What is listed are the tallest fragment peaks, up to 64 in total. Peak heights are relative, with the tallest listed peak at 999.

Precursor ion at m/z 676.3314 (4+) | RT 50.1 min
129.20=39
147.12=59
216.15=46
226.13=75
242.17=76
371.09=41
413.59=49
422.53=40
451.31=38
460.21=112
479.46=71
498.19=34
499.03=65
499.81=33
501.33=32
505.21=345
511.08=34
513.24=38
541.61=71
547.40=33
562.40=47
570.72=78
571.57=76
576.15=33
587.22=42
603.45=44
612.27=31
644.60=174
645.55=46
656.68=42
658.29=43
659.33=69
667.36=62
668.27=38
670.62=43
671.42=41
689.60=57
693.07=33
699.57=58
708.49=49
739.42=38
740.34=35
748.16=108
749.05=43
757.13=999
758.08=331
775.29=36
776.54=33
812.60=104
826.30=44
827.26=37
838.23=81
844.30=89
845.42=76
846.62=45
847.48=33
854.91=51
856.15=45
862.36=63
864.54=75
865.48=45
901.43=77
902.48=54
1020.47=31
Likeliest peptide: LQETSDTSLSQPQN[Deamidated]GDVPKETGKGGK (about even, 55%); or other (about even, 45%)
Measured neutral mass: 2701.296 Da
Peak annotations: 147.12 y1, 242.17 b2, 371.09 b3, 505.21 y15(3+), 547.40 y6, 644.60 y13(2+), 658.29 y7-H2O, 748.16 y15-H2O(2+), 757.13 y15(2+), 775.29 b7, 844.30 b8-H2O, 862.36 b8, 864.54 y17(2+)

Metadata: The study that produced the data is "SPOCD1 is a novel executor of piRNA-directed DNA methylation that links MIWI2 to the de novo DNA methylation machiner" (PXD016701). Taxon: Mus musculus. The sample: material: foetal testis; time: embryonic day 16.5; genotype: wild type; treatment: benzonase; extract: anti-HA immunoprecipitation. Proteins were subjected to digestion with trypsin. Mass spectrometer: Orbitrap Fusion Lumos. Fragmentation method: HCD. Expect fragment mass errors of up to 0.5 m/z.